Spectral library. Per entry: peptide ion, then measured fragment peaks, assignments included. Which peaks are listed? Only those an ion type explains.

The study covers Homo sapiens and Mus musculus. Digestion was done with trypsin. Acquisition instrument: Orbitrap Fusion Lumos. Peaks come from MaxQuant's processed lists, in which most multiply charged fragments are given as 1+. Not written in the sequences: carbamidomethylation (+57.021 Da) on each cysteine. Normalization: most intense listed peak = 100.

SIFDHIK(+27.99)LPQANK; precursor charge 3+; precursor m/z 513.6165
130.086 = 12 [y1-17]
147.113 = 19 [y1]
173.129 = 100 [a2]
201.124 = 10 [b2]
244.130 = 5 [y2-17]
261.158 = 10 [y2]
297.156 = 7 [int(PQA)]
332.194 = 9 [y3]
400.166 = 27 [int(FDH)]
538.820 = 14 [y9^2+]
557.310 = 37 [y5]
669.868 = 13 [y11^2+]
670.389 = 16 [y6]
826.483 = 22 [y7]
869.463 = 6 [b7]
939.569 = 12 [y8]
Confidence in the match: probable

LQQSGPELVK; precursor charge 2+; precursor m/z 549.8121
129.102 = 30 [y1-18]
130.086 = 16 [y1-17]
147.113 = 32 [y1]
225.123 = 36 [b2-17]
227.103 = 17 [int(PE)]
242.150 = 66 [b2]
246.181 = 19 [y2]
284.125 = 12 [int(GPE)]
340.185 = 16 [int(PEL)]
359.266 = 15 [y3]
397.209 = 8 [int(GPEL)]
420.236 = 10 [y8-18^2+]
585.359 = 21 [y5]
642.383 = 34 [y6]
729.415 = 88 [y7]
839.460 = 33 [y8-18]
840.449 = 100 [y8-17]
857.471 = 87 [y8]
967.510 = 49 [y9-18]
985.528 = 9 [y9]
Confidence in the match: confident